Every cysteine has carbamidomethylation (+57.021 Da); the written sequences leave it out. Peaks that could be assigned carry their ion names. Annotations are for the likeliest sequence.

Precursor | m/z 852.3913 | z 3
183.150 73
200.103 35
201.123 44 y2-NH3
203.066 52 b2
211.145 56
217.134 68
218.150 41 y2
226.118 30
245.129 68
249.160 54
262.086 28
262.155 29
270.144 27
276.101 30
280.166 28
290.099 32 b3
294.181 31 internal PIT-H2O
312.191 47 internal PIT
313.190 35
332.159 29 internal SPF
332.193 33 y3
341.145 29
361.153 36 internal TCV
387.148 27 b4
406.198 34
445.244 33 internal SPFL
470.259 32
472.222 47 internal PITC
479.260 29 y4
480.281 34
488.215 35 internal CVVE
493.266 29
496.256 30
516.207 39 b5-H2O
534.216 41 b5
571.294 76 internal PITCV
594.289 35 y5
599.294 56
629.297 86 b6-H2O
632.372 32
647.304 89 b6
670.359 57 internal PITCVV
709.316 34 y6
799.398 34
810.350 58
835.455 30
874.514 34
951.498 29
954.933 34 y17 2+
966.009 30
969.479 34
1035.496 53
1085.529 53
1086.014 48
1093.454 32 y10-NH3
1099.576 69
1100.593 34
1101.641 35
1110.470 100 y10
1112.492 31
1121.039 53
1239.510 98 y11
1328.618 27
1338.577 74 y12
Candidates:
* SDSPFLPITCVVEGNETDDFNKA, very high, 99%
Modified residues: only the fixed ones; Formula: C110H167N27O41S; Calculated monoisotopic mass: 2554.1533 Da; Source protein: Gelsolin-like domain-containing protein (NEMVEDRAFT_v1g98719, A7RZ87); Residues: 348-370; Residues whose order the peaks leave open: S1-D2, P7-V11, G14-T17, K22-A23

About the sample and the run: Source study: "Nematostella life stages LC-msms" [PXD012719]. The specimen is from Nematostella vectensis. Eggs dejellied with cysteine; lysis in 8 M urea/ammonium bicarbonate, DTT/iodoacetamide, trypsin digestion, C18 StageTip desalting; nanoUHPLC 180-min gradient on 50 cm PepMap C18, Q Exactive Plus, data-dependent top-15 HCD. Digestion enzyme: trypsin. The fragmentation method was HCD.